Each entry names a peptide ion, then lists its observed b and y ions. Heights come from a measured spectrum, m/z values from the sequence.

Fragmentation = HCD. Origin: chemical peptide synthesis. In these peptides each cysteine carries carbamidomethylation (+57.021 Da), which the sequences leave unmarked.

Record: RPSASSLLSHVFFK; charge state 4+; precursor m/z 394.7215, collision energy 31
147.113 39 y1
250.135 5 b5(2+)
254.161 87 b2
293.169 5 y7(3+)
294.181 41 y2
339.192 47 y5(2+)
341.193 96 b3
382.708 53 y6(2+)
412.230 100 b4
439.250 48 y7(2+)
441.250 58 y3
495.792 10 y8(2+)
499.262 24 b5
539.308 12 y9(2+)
540.318 44 y4
582.824 4 y10(2+)
586.294 34 b6
677.377 27 y5
699.378 4 b7
764.409 72 y6
877.493 38 y7
990.577 4 y8

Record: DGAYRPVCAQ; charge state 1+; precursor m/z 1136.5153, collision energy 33
147.076 1 y1
173.056 2 b2
244.093 11 b3
378.144 9 y3
407.156 4 b4
563.257 24 b5
574.265 32 y5
730.366 2 y6
759.378 2 b7
893.430 8 y7
919.409 2 b8
964.467 1 y8
990.446 5 b9
1021.488 100 y9

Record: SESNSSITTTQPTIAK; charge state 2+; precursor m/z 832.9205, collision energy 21
147.113 5 y1
217.082 6 b2
218.150 25 y2
304.114 3 b3
331.234 3 y3
418.157 6 b4
432.282 1 y4
505.189 14 b5
529.334 56 y5
592.221 9 b6
657.393 18 y6
681.367 3 y13(2+)
705.305 21 b7
724.883 22 y14(2+)
758.441 23 y7
806.353 11 b8
859.488 31 y8
907.400 4 b9
960.536 100 y9
1008.448 5 b10
1073.620 26 y10
1136.507 16 b11
1160.652 22 y11
1247.684 10 y12
1361.727 3 y13
1447.691 6 b14
1518.728 2 b15

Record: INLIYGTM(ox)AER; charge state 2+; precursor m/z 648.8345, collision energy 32
175.119 6 y1
228.134 100 b2
304.162 2 y2
341.218 67 b3
375.199 2 y3
422.187 3 y7(2+)
454.302 3 b4
522.234 2 y4
623.282 3 y5
680.303 31 y6
843.367 79 y7
956.451 29 y8
1069.535 14 y9
1183.578 4 y10

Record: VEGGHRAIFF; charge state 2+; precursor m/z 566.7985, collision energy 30
166.086 36 y1
229.118 44 b2
286.140 4 b3
313.155 65 y2
318.664 3 b6(2+)
343.161 2 b4
354.183 33 b7(2+)
395.722 4 y6(2+)
410.725 64 b8(2+)
424.232 4 y7(2+)
452.743 43 y8(2+)
480.220 3 b5
484.259 49 b9(2+)
517.264 39 y9(2+)
636.321 6 b6
653.377 12 y5
707.358 18 b7
790.436 9 y6
820.442 61 b8
847.457 8 y7
904.479 100 y8
967.511 12 b9
1033.521 28 y9

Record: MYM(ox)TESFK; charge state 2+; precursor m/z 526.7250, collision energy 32
147.113 18 y1
294.181 13 y2
295.111 23 b2
379.673 3 y6(2+)
381.213 31 y3
442.146 9 b3
461.205 27 y7(2+)
510.256 15 y4
611.304 66 y5
758.339 100 y6
921.402 63 y7

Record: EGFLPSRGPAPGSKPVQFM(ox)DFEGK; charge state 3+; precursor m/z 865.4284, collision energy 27
147.113 4 y1
187.071 8 b2
204.134 19 y2
334.140 31 b3
447.224 4 b4
480.245 8 y4
607.282 15 y10(2+)
739.891 4 b15(2+)
791.882 12 y14(2+)
844.431 100 b8
889.376 8 y7
1012.521 23 b10
1017.435 8 y8
1058.020 8 b20(2+)
1074.531 27 y20(2+)
1196.076 8 b22(2+)
1213.556 31 y10
1253.627 8 b13
1381.722 8 b14

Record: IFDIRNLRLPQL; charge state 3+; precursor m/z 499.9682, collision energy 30
132.102 5 y1
261.160 5 b2
357.213 2 y3
505.317 4 y8(2+)
514.804 5 b8(2+)
561.859 55 y9(2+)
571.346 5 b9(2+)
619.372 64 y10(2+)
619.872 43 b10(2+)
683.901 23 b11(2+)
692.907 100 y11(2+)